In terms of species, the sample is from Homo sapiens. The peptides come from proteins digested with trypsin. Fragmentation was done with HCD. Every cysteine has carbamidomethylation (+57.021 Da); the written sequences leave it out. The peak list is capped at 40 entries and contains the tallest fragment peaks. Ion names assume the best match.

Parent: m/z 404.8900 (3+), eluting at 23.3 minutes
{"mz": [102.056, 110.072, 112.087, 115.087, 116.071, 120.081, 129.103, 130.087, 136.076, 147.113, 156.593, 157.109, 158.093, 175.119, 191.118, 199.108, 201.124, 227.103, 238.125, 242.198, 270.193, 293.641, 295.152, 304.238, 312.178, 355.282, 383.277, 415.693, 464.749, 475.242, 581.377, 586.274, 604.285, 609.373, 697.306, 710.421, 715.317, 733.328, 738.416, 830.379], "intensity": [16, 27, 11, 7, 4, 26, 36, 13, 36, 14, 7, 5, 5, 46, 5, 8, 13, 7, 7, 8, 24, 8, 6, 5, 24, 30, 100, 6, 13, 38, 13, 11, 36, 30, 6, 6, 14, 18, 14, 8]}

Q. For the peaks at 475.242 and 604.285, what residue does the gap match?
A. The gap is 129.043, which matches glutamate (E), residue mass 129.043.

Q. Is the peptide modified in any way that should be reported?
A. The answer is no.

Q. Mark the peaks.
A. [(175.119, "y1"), (312.178, "y2"), (156.593, "y2²⁺"), (475.242, "y3"), (238.125, "y3²⁺"), (604.285, "y4"), (733.328, "y5"), (830.379, "y6"), (415.693, "y6²⁺"), (270.193, "b2"), (383.277, "b3"), (609.373, "b5"), (738.416, "b6"), (157.109, "y1-H2O"), (158.093, "y1-NH3"), (295.152, "y2-NH3"), (586.274, "y4-H2O"), (293.641, "y4-H2O²⁺"), (715.317, "y5-H2O"), (242.198, "a2"), (355.282, "a3"), (581.377, "a5"), (710.421, "a6"), (199.108, "internal-PE-CO"), (227.103, "internal-PE"), (102.056, "E immonium"), (110.072, "H immonium"), (112.087, "R-NH3 immonium"), (136.076, "Y immonium")]

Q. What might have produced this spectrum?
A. RLLPEEYHR
ID confidence: 99%

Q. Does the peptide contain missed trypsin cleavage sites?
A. 1, located after R1.